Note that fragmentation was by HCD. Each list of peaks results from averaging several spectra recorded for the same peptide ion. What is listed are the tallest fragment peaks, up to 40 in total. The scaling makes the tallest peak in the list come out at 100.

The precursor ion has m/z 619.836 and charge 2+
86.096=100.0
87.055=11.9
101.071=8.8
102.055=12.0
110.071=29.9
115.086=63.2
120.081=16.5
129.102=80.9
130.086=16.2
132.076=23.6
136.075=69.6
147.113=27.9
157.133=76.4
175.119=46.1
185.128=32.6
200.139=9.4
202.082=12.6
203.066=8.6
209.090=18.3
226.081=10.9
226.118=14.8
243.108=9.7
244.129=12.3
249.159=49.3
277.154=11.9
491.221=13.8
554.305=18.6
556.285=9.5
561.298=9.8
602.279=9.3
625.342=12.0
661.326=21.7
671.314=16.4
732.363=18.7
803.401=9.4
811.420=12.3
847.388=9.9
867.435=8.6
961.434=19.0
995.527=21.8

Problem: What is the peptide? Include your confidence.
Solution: AIDKWAPPGQR
Confidence: 99%

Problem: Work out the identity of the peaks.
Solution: 86.096 is imm(L/I), 101.071 is imm(Q), 157.133 is a2, 175.119 is y1, 185.128 is b2, 554.305 is y5, 625.342 is y6, 811.420 is y7

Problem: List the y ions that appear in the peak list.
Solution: y1, y5, y6 and y7.

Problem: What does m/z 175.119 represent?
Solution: At m/z 175.119 the ion is y1, which denotes the last residue (R), charge 1+.

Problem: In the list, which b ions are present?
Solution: b2.

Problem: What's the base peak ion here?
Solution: The m/z 86.096 peak is imm(L/I), meaning the immonium ion of leucine or isoleucine.